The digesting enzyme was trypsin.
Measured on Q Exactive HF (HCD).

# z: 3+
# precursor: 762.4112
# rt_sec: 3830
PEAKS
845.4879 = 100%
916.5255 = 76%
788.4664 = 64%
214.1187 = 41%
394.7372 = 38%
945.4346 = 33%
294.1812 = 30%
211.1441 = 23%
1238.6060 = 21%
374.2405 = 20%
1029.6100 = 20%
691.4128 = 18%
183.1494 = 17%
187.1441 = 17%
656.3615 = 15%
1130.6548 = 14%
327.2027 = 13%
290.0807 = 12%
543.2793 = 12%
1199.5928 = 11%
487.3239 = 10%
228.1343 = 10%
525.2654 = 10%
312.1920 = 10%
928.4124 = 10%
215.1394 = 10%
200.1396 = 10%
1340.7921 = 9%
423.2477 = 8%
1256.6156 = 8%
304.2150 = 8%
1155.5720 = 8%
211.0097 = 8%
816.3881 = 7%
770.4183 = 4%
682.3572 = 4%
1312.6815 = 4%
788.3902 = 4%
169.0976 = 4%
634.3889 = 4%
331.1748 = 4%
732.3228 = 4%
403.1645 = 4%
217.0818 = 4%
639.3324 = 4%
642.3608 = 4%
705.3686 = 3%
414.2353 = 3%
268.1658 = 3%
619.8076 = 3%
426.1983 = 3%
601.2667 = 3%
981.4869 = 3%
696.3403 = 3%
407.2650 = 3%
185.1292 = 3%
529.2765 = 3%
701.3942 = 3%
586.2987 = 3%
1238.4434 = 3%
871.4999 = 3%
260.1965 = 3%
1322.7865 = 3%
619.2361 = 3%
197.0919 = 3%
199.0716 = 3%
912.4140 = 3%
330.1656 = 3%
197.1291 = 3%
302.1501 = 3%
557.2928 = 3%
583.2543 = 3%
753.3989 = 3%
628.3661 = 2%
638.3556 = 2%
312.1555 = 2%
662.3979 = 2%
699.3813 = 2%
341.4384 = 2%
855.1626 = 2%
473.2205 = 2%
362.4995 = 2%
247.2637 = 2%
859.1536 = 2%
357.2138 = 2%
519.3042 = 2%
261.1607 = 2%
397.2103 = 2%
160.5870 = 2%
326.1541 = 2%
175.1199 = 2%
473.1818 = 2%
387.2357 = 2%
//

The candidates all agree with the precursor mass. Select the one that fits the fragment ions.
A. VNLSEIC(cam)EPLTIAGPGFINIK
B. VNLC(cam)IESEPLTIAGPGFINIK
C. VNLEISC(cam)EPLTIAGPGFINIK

The answer is VNLSEIC(cam)EPLTIAGPGFINIK, option A. b and y ion matches: 22 for A, 19 for B and 20 for C.

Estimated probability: 0.99
Interpreted peaks: 260.1965: y2 | 374.2405: y3 | 487.3239: y4 | 634.3889: y5 | 691.4128: y6 | 788.4664: y7 | 394.7372: y7++ | 845.4879: y8 | 423.2477: y8++ | 916.5255: y9 | 1029.6100: y10 | 1130.6548: y11 | 1340.7921: y13 | 214.1187: b2 | 327.2027: b3 | 414.2353: b4 | 543.2793: b5 | 656.3615: b6 | 816.3881: b7 | 945.4346: b8 | 1155.5720: b10 | 1256.6156: b11 | 357.2138: y3-NH3 | 1322.7865: y13-H2O | 197.0919: b2-NH3 | 397.2103: b4-NH3 | 525.2654: b5-H2O | 638.3556: b6-H2O | 639.3324: b6-NH3 | 928.4124: b8-NH3 | 1238.6060: b11-H2O | 628.3661: a6 | 183.1494: internal PL-CO | 185.1292: internal IA | 187.1441: internal LT-CO | 197.1291: internal LT-H2O | 199.0716: internal SE-H2O | 200.1396: internal NL-CO | 211.1441: internal PL | 215.1394: internal LT | 217.0818: internal SE | 228.1343: internal NL | 261.1607: internal FI | 290.0807: internal C(cam)E | 294.1812: internal PLT-H2O | 302.1501: internal PGF | 312.1555: internal LSE-H2O | 312.1920: internal PLT | 330.1656: internal LSE | 403.1645: internal EIC(cam) | 529.2765: internal PGFIN | 642.3608: internal PGFINI